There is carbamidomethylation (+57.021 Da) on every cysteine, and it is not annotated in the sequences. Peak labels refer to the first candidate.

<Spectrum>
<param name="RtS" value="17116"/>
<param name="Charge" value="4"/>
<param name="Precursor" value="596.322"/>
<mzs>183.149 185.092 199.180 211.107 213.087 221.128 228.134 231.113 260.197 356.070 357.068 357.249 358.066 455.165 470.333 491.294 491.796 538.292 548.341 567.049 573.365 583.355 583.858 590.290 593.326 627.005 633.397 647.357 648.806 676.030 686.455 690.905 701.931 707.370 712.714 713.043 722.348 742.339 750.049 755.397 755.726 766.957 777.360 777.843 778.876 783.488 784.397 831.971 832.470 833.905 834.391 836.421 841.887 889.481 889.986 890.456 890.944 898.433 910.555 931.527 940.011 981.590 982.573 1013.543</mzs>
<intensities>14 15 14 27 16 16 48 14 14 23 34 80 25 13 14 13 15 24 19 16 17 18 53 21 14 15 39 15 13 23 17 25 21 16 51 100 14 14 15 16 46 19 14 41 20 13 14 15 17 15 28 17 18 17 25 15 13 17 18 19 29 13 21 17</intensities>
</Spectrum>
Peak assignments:
| m/z | ion |
|---|---|
| 260.197 | y2 +LK |
| 357.249 | y3 +P |
| 470.333 | y4 +L |
| 633.397 | y11++ |
| 701.931 | y12++ +H |
| 831.971 | y14++ +ME |
| 889.481 | y15++ +D |
| 593.326 | y15+++ |
| 940.011 | y16++ +T |
| 627.005 | y16+++ |
| 1013.543 | y17++ +F |
| 676.030 | y17+++ |
| 228.134 | b2 +VQ |
| 211.107 | b2-NH3 |
| 832.470 | y14++ isotope |
| 889.986 | y15++ isotope |
Interpretation: VQQFTDMEHNRVLEALLPLK picked at isotope +1 (80%); alternatively VQQ[+0.9840]FTDMEHNRVLEALLPLK (5%)
A deamidated peptide is hard to tell from a heavier isotope of the unmodified one.
Source protein: Fatty acid synthase (FASN, P49327) | Position in protein: 2372-2391 | Protein's organism: Homo sapiens | Measured neutral mass: 2381.259 Da (M+1 peak)

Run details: Species: Homo sapiens. Acquired with HCD fragmentation.